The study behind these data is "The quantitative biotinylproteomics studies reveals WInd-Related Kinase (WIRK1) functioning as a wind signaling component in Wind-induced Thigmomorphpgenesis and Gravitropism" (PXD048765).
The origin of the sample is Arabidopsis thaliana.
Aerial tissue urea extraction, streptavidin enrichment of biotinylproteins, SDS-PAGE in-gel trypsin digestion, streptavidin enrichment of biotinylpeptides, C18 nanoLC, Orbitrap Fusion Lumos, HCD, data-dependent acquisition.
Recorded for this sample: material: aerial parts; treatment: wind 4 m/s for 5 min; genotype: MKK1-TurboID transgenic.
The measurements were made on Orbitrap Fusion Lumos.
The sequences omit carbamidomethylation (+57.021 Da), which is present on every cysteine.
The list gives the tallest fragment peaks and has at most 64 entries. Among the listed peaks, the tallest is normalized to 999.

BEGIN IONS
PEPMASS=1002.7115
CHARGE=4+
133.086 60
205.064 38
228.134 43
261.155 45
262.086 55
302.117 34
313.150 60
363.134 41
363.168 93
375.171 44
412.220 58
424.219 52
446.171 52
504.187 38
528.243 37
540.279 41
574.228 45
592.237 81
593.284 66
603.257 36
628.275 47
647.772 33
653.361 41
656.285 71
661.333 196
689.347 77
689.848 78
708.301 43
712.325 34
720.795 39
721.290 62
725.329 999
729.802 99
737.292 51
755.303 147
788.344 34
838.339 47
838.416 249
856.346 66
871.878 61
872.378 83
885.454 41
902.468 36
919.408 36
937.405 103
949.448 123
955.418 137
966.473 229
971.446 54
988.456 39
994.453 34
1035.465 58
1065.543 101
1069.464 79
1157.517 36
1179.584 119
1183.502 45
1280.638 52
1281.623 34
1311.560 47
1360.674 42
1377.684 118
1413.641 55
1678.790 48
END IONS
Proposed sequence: M(+15.99)GGTTQYTVNNQM(+15.99)VNATLM(+15.99)NIADNPTNVQLPGM(+15.99)YNK
Confidence: 99%
PTMs: oxidation on M1, oxidation on M13, oxidation on M19 and oxidation on M33
Molecular formula: C166H267N47O60S4
Error: -0.0 ppm
Matched intensity: 79%
From protein: Ribulose bisphosphate carboxylase/oxygenase activase, chloroplastic (RCA, P10896)
Protein positions: 237-272
Species: Arabidopsis thaliana
Neutral mass: 4006.817 Da
Residues the ladder does not order: M1-G2, T5-Q6, M13-N24, G32-M33, N35-K36
Ion assignments:
| m/z | ion |
|---|---|
| 205.064 | b2 |
| 228.134 | NI internal |
| 261.155 | y2 |
| 262.086 | b3 |
| 302.117 | PGM(+15.99) internal |
| 313.150 | NPT internal |
| 363.134 | b4 |
| 363.168 | y6^2+ |
| 375.171 | QM(+15.99)V internal |
| 412.220 | PTNV internal |
| 424.219 | y3 |
| 446.171 | b5-18 |
| 504.187 | NNQM(+15.99) internal |
| 528.243 | b6-64 |
| 540.279 | PTNVQ internal |
| 574.228 | b6-18 |
| 592.237 | b6 |
| 628.275 | y5 |
| 653.361 | PTNVQL internal |
| 661.333 | y6-64 |
| 689.347 | y12^2+ |
| 689.848 | y12^2+ 13C |
| 708.301 | y6-17 |
| 725.329 | y6 |
| 737.292 | b7-18 |
| 755.303 | b7 |
| 838.339 | b8-18 |
| 838.416 | y7 |
| 856.346 | b8 |
| 902.468 | y8-64 |
| 937.405 | b9-18 |
| 949.448 | y8-17 |
| 955.418 | b9 |
| 966.473 | y8 |
| 1065.543 | y9 |
| 1069.464 | b10 |
| 1179.584 | y10 |
| 1183.502 | b11 |
| 1280.638 | y11 |
| 1281.623 | y11 13C |
| 1311.560 | b12 |
| 1360.674 | y12-17 |
| 1377.684 | y12 |